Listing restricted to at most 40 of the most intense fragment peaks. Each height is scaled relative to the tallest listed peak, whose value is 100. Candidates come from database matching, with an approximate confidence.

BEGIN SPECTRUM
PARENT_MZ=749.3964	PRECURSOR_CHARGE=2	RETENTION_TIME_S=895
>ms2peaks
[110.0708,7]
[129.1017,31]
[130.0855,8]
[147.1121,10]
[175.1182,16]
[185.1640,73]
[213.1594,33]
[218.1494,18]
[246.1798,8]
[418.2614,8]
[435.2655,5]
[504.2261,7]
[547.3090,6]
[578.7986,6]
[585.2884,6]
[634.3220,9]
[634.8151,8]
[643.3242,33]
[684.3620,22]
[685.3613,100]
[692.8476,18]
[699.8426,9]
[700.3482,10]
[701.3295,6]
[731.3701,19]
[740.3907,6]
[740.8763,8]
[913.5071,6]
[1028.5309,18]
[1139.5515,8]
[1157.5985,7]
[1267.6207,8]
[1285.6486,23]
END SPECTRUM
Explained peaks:
  185.1640 a2
  213.1594 b2
  643.3242 y11++
  129.1017 y1-H2O
  1285.6486 y11
  684.3620 y6
  218.1494 y2
  1028.5309 y9
  692.8476 y12++
  147.1121 y1
  634.3220 y11-H2O++
  418.2614 y4
  740.8763 p-NH3++
  1267.6207 y11-H2O
  634.8151 y11-NH3++
  1139.5515 y10-NH3
  130.0855 y1-NH3
  110.0708 immonium H
  913.5071 y8
  547.3090 y5
  578.7986 y10++
  585.2884 b5
  740.3907 p-H2O++
ID: LVEQDTKHESLAK
Match confidence: 99%
Mods: none
Formula: C64H108N18O23
Protein: Carboxylesterase type B domain-containing protein (100122116, A0A7M7G7P1)

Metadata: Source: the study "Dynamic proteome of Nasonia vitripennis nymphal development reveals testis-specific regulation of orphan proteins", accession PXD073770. The origin of the sample is Nasonia vitripennis. Proteolytic enzyme: trypsin. Which instrument? Q Exactive HF.